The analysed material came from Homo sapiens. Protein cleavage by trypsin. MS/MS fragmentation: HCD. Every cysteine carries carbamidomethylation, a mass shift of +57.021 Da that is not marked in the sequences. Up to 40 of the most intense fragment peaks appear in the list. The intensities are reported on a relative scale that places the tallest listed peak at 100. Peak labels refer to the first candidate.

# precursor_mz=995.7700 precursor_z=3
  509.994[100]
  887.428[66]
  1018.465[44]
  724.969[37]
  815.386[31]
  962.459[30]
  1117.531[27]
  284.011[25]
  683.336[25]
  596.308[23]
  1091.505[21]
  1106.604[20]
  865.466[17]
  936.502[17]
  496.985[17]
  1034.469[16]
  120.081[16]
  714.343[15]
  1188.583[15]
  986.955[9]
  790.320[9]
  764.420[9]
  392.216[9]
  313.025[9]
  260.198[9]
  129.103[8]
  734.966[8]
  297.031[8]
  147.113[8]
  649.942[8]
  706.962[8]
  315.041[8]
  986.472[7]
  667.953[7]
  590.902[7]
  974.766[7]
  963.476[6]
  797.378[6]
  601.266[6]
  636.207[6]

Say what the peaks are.
mz,ion
147.113,y1 +K
392.216,y4 +GST
596.308,y6 +GF
683.336,y7 +S
887.428,y9 +GF
1018.465,y10 +M
1117.531,y11 +V
1188.583,y12 +A
601.266,b5
714.343,b6 +L
815.386,b7 +T
962.459,b8 +F
1091.505,b9 +E
790.320,b13 2+
129.103,y1-H2O
797.378,b7-H2O
120.081,immonium F

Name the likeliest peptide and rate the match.
RAEEDLTFEEDDEM(ox)AAVMGFSGFGSTK [99%]

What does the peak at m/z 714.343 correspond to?
m/z 714.343 = b6; the first 6 residues (RAEEDL), charge 1+.

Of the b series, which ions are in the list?
b5, b6, b7, b8, b9 and b13.

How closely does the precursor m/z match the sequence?
The mass error is +6.4 ppm, as the calculated m/z is 995.7637.